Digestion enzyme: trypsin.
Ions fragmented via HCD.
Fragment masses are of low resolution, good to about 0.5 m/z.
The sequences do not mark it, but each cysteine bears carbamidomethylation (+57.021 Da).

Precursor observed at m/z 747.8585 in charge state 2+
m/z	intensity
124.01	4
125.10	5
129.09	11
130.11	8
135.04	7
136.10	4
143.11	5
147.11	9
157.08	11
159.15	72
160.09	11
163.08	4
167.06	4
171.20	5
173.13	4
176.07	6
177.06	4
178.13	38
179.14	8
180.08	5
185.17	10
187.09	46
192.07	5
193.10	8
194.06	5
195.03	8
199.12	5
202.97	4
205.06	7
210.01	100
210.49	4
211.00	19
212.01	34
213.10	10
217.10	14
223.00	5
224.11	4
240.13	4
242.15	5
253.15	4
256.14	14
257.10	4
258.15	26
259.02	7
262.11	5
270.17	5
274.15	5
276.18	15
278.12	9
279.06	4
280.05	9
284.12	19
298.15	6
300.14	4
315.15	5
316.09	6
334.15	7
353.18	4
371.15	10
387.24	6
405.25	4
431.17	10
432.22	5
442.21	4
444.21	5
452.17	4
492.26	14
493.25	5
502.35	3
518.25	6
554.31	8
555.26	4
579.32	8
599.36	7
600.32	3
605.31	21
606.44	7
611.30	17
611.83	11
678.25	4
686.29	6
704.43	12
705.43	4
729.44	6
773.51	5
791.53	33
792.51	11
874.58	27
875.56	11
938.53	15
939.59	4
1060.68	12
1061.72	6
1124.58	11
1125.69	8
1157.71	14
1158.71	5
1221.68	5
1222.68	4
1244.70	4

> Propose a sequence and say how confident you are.
SVSPWM(+15.99)SVLSEEK (confidence 99%)

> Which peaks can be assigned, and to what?
129.09 = y1-H2O, 147.11 = y1, 187.09 = b2, 256.14 = b3-H2O, 258.15 = y2-H2O, 274.15 = b3, 276.18 = y2, 371.15 = b4, 405.25 = y3, 492.26 = y4, 493.25 = y4 13C, 605.31 = y5, 606.44 = y5 13C, 611.30 = y10(2+), 704.43 = y6 or b6, 791.53 = y7, 792.51 = y7 13C, 938.53 = y8, 939.59 = y8 13C, 1124.58 = y9, 1125.69 = y9 13C, 1221.68 = y10, 1222.68 = y10 13C